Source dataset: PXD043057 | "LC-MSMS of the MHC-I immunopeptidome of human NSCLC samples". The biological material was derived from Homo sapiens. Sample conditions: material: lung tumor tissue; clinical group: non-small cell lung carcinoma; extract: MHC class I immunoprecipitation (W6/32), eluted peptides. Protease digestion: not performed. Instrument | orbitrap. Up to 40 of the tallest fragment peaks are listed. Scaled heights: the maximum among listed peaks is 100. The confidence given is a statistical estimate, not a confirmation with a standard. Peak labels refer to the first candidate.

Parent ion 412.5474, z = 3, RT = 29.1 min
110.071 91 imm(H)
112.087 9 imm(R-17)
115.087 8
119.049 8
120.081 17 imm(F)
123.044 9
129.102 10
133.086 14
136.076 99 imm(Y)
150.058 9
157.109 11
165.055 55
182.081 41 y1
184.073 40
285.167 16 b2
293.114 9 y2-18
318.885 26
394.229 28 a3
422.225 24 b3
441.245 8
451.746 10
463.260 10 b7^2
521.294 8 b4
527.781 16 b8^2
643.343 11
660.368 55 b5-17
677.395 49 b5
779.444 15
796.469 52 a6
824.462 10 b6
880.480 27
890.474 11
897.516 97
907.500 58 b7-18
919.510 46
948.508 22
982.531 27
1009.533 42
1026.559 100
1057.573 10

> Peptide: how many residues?
A total of 9 residues.

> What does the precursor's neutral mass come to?
Using (m/z − 1.00728) × 3, the mass is 1234.620 Da.

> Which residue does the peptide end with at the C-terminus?
Y (tyrosine).

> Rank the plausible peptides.
RQHVRFTEY 99%

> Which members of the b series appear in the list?
b2, b3, b4, b5, b6, b7 and b8.

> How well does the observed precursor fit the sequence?
Theory gives m/z 412.5475; the error is then -0.3 ppm.

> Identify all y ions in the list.
y1.

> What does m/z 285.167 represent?
Ion: b2. m/z: 285.167. Corresponds to the first 2 residues (RQ), charge 1+.